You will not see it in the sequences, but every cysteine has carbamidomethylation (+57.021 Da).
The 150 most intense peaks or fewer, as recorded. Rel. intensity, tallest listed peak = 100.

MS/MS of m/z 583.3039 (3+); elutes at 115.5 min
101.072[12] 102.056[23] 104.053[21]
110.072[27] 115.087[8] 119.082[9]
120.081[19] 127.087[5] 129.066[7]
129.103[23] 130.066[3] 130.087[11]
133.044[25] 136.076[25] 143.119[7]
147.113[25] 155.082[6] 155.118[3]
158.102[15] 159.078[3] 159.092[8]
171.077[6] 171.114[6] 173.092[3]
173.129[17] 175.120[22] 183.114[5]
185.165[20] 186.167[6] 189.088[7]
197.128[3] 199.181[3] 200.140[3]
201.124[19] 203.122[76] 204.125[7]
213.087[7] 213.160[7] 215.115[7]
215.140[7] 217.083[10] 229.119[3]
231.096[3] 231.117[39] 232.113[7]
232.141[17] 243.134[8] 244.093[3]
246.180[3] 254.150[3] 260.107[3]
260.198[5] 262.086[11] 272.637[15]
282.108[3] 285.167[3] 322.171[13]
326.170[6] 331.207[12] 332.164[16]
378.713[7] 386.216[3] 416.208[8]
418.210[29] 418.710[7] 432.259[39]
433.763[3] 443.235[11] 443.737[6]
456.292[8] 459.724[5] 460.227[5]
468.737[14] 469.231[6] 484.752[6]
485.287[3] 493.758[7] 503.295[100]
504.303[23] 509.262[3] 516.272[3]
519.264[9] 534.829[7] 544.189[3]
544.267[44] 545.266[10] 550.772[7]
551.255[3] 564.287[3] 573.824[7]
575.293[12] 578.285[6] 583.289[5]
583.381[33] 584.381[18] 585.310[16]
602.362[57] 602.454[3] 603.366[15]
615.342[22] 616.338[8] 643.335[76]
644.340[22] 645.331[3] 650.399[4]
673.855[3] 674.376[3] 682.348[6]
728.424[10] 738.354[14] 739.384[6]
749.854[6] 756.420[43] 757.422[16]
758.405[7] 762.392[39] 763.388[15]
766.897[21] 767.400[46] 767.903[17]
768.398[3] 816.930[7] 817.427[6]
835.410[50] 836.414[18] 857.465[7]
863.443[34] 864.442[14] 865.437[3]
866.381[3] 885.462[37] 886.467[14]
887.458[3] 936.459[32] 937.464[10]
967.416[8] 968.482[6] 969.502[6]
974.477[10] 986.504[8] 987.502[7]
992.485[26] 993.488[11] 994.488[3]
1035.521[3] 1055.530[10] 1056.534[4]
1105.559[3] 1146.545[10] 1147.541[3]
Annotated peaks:
175.120: y1
232.141: y2
331.207: y3
432.259: y4
503.295: y5
602.362: y6
762.392: y7
863.443: y8
992.485: y9
1105.559: y10
285.167: b2
416.208: b3
544.267: b4
272.637: b4²⁺
643.335: b5
322.171: b5²⁺
756.420: b6
378.713: b6²⁺
885.462: b7
443.235: b7²⁺
986.504: b8
493.758: b8²⁺
1146.545: b9
215.115: y2-NH3
485.287: y5-H2O
974.477: y9-H2O
484.752: b8-H2O²⁺
516.272: a4
615.342: a5
728.424: a6
857.465: a7
143.119: internal VA-CO
155.082: internal AT-H2O
171.114: internal VA
173.092: internal AT
173.129: internal TV-CO
183.114: internal TV-H2O
185.165: internal VL-CO
201.124: internal TV
213.087: internal ET-H2O
213.160: internal VL
215.140: internal LE-CO
231.096: internal ET
232.113: internal QM-CO
243.134: internal LE
260.107: internal QM
262.086: internal TC
101.072: immonium Q
102.056: immonium E
104.053: immonium M
133.044: immonium C(cam)
186.167: internal VL-CO+i
443.737: b7²⁺+i
545.266: b4+i
603.366: y6+i
644.340: b5+i
757.422: b6+i
864.442: y8+i
886.467: b7+i
987.502: b8+i
993.488: y9+i
994.488: y9+2i
1147.541: b9+i
Candidate peptides:
#1 RQMQVLETCVATVGR 0.99
Mods: only the fixed ones
Formula: C71H126N24O23S2
Calculated monoisotopic mass: 1746.8869 Da
Precursor mass error: +1.7 ppm
Intensity explained: 52%
Cleavages seen: 13 of 14
From protein: Large ribosomal subunit protein uL2m (MRPL2, Q5T653)
Organism: Homo sapiens
Measured neutral mass: 1746.890 Da
Further peaks fit a co-eluting peptide: MVTPYANGWK [z=2] - y1 147.113, b2 231.117, b3 332.164, y5 575.293, y6 738.354, y7 835.410, y8 936.459, y9 1035.521

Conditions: Sample source (organism): Homo sapiens. The sample: material: cell line; strain: TOV112D. For digestion, trypsin was used. Peptide fragmentation: HCD.